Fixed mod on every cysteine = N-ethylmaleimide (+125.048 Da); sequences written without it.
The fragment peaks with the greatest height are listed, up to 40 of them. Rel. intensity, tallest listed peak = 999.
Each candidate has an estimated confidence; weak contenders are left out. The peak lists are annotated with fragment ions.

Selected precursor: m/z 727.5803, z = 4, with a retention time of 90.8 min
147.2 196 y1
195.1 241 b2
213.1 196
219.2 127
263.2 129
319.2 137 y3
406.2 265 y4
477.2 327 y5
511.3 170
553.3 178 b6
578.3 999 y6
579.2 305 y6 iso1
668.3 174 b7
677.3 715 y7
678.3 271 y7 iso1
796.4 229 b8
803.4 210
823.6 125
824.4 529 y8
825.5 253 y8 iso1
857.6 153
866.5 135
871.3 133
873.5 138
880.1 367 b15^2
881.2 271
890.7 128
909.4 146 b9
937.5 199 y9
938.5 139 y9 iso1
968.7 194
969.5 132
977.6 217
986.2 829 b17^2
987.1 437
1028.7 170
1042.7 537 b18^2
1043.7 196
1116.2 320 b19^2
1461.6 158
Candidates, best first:
* GHGDSVDQLCWHPSNPDLFVTASGDK, 0.99
Mods: only the fixed ones | Chemical formula: C126H183N35O43S | Theoretical neutral mass: 2906.2930 Da | Share of listed intensity explained: 68% | Neutral mass: 2906.292 Da

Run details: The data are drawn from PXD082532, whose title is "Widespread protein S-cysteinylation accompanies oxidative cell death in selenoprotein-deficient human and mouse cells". Species listed for the study: Homo sapiens and Mus musculus. Sample conditions: extract: in-gel tryptic digest. Proteolysis was carried out with trypsin. The peptide ions were fragmented by HCD; the mass spectrometer was Orbitrap Fusion Lumos. Fragments were measured at unit resolution, so match them within 0.5 m/z.